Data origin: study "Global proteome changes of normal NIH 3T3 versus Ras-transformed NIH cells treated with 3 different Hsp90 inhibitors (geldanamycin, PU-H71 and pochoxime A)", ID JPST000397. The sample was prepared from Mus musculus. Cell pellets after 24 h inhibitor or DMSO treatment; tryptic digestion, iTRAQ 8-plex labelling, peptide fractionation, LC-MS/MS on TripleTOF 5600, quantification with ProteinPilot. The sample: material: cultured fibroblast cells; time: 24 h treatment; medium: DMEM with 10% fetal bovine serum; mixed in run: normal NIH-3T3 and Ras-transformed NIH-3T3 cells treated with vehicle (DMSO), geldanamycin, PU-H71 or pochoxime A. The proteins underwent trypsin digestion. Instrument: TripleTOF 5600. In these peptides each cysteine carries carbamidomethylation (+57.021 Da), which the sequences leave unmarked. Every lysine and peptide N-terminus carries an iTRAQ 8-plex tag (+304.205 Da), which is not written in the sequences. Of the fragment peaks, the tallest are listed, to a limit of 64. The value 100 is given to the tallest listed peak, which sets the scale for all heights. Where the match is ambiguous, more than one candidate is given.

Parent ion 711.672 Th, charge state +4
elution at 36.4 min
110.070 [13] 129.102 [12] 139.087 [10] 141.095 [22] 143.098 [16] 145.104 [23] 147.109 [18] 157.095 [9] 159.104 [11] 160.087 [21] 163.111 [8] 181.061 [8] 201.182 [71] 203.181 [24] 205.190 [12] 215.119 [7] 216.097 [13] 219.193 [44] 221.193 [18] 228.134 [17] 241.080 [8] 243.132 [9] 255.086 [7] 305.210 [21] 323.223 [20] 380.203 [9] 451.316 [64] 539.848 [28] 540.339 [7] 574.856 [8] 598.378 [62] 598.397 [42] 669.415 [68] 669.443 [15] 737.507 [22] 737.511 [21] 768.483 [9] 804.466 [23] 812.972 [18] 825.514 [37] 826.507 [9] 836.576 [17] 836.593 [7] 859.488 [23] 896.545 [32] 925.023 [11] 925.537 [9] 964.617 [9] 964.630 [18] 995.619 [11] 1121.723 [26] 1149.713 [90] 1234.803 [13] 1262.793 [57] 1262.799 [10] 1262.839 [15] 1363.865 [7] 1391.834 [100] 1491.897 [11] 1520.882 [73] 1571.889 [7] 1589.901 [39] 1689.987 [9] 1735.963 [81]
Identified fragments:
m/z 451.316: y1 +K
m/z 598.378: y2 +F
m/z 669.415: y3 +A
m/z 768.483: y4 +V
m/z 825.514: y5 +G
m/z 896.545: y6 +A
m/z 995.619: y7 +V
m/z 737.511: b1 +K
m/z 836.576: b2 +V
m/z 964.630: b3 +Q
m/z 539.848: b5²⁺ +GG
m/z 1149.713: b6 +A
m/z 1262.799: b7 +L
m/z 1391.834: b8 +E
m/z 1520.882: b9 +E
m/z 804.466: b10²⁺ +S
m/z 1735.963: b11 +Q
m/z 925.023: b12²⁺ +L
m/z 1589.901: b10-H2O
m/z 859.488: b11-H2O²⁺
m/z 1121.723: a6
m/z 1234.803: a7
m/z 129.102: internal GV-CO
m/z 157.095: internal GV
m/z 216.097: internal SQ
m/z 228.134: internal VQ
m/z 243.132: internal LE
m/z 305.210: whole tag
Call: KVQGGALEESQLVAGVAFK
How sure: confident
PTMs: only the fixed ones | Formula: C107[13C]21H215N32[15N]3O36 | Matched intensity: 60% | Protein match: T-complex protein 1 subunit eta (Cct7, P80313) | Residues the ladder does not order: none